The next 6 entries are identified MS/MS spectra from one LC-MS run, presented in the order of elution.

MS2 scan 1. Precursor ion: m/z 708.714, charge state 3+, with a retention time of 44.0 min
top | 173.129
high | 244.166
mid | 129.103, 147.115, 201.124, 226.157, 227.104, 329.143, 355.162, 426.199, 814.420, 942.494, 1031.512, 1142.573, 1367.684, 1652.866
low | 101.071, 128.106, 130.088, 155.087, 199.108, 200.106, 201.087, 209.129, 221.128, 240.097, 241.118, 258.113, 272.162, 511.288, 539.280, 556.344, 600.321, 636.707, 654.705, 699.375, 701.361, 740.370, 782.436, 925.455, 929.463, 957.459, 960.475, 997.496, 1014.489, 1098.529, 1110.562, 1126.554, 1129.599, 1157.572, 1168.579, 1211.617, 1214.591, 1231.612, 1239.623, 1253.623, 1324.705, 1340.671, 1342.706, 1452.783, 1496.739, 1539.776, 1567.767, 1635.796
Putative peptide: SIAEQITREEGKPEQAIPK (prob. 0.90)
Mods: none
Monoisotopic mass: 2123.1222 Da
Fragment assignments: imm. Q (101.071) | y(1)-H2O (129.103) | y(1)-NH3 (130.088) | y(1) (147.115) | a(2) (173.129) | b(2) (201.124) | y(2)-H2O (226.157) | y(2) (244.166) | b(3) (272.162) | PEQ internal (355.162) | PEQA internal (426.199) | PEQAI internal (539.280) | y(5) (556.344) | y(7) (782.436) | b(10) (1157.572) | b(11) (1214.591) | b(12)-H2O (1324.705) | b(12) (1342.706)

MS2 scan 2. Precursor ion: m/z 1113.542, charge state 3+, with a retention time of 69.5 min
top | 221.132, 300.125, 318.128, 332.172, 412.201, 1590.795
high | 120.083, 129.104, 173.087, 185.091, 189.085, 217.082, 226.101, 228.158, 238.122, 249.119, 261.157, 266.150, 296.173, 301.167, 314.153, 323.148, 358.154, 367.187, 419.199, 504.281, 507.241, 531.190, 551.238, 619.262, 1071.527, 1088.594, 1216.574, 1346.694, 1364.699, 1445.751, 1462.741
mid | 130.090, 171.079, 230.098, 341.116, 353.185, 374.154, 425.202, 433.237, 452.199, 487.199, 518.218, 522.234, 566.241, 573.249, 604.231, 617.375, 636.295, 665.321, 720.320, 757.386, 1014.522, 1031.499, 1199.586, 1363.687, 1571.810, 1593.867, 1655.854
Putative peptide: SETFTTAEDNQPSVQIQVFQGEREIATANK (prob. 0.90)
Mods: none
Monoisotopic mass: 3337.6062 Da
Fragment assignments: imm. F (120.083) | a(2) (189.085) | b(2) (217.082) | y(2) (261.157) | b(3) (318.128) | y(4) (433.237) | y(5) (504.281) | b(5) (566.241) | b(7)-H2O (720.320) | y(9)-NH3 (1014.522) | y(10)-NH3 (1071.527) | y(11)-NH3 (1199.586) | y(12)-NH3 (1346.694) | y(12) (1363.687) | y(13)-NH3 (1445.751) | y(13) (1462.741) | y(14) (1590.795)

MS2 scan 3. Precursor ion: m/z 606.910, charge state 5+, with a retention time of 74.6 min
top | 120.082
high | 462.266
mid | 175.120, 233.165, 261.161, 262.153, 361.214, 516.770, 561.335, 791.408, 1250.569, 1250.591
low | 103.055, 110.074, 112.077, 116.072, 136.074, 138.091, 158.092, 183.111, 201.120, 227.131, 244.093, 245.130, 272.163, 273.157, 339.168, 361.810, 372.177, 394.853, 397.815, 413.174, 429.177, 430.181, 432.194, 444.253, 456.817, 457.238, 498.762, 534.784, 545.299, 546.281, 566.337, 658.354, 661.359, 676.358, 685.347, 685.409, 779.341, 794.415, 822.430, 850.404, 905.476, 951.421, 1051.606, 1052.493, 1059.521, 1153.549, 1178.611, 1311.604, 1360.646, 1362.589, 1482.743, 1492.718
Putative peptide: FLLDQPTTTAGRHPESDIFLDDVTVSR (prob. 0.90)
Mods: none
Monoisotopic mass: 3029.5094 Da
Fragment assignments: imm. H (110.074) | imm. F (120.082) | y(1)-NH3 (158.092) | y(1) (175.120) | a(2) (233.165) | DQ internal (244.093) | b(2) (261.161) | y(2) (262.153) | y(5)-H2O++ (272.163) | y(3) (361.214) | y(4)-H2O (444.253) | y(4) (462.266) | y(5) (561.335) | y(6)-H2O (658.354) | y(6) (676.358)

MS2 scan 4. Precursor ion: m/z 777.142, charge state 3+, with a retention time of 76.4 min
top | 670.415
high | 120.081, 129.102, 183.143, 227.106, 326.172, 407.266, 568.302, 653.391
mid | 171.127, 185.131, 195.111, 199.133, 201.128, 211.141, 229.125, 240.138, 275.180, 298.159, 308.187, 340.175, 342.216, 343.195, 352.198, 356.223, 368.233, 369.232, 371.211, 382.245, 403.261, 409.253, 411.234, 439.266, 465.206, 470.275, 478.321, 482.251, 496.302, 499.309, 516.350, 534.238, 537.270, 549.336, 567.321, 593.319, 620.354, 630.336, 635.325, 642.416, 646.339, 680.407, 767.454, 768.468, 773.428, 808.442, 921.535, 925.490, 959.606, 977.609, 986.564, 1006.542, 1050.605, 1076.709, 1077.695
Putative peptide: KILESVPPIVVAPEVLELKQK (prob. 0.90)
Mods: none
Monoisotopic mass: 2328.4032 Da
Fragment assignments: y(1)-H2O (129.102) | y(3) (403.261) | y(4) (516.350) | a(6) (642.416) | b(6)-NH3 (653.391) | b(6) (670.415) | b(7) (767.454) | b(9)-H2O (959.606) | b(9) (977.609)

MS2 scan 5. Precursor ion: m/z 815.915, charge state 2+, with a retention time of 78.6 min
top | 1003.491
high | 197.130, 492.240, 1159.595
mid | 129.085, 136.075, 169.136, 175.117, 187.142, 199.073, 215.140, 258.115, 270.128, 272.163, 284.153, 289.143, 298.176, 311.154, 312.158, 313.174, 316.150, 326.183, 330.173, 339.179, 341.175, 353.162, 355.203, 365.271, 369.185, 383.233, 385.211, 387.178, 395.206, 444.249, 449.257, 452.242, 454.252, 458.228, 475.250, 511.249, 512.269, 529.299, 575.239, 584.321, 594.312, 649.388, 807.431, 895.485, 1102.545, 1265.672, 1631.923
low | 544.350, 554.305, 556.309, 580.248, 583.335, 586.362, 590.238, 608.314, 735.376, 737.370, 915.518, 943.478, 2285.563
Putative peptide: AADTLGVPVTVDWMR (prob. 0.90)
Mods: none
Monoisotopic mass: 1629.8185 Da
Fragment assignments: y(1) (175.117) | PVT internal (298.176) | TVD internal (316.150) | y(3) (492.240) | b(6)-H2O (511.249) | PVTVD internal (512.269) | y(4)-NH3 (590.238) | y(8) (1003.491) | y(10) (1159.595)

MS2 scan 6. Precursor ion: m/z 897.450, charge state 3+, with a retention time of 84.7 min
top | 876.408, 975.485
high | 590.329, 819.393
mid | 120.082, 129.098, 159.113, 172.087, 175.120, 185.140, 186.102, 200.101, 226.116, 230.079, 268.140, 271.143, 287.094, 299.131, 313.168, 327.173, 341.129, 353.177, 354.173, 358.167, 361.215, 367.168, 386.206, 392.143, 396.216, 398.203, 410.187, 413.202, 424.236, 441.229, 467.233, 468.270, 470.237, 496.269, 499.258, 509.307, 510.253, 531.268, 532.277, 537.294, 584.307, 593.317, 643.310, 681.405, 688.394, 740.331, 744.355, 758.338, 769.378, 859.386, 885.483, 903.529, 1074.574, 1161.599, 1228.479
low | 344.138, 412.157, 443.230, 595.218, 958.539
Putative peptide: GIAQAIIDATAGNDAFSVVGGGDSAASVR (prob. 0.90)
Mods: none
Monoisotopic mass: 2689.3307 Da
Fragment assignments: imm. F (120.082) | y(1) (175.120) | AQ internal (200.101) | ND internal (230.079) | y(7)++ (353.177) | y(3) (361.215) | b(6)-NH3 (537.294) | y(6) (590.329) | y(8)-H2O (744.355) | y(9) (819.393) | y(10)-NH3 (859.386) | y(10) (876.408) | y(11) (975.485) | y(12) (1074.574) | y(13) (1161.599)

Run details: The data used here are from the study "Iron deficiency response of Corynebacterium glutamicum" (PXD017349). The material is from Corynebacterium glutamicum ATCC 13032. Sample conditions: strain: ATCC 13032; genotype: wild type; material: cells; medium: glucose minimal medium; time: late exponential phase; treatment: regular iron; dose: 36 µM iron. Proteins were cut into peptides with trypsin. Spectra were acquired on TripleTOF 6600.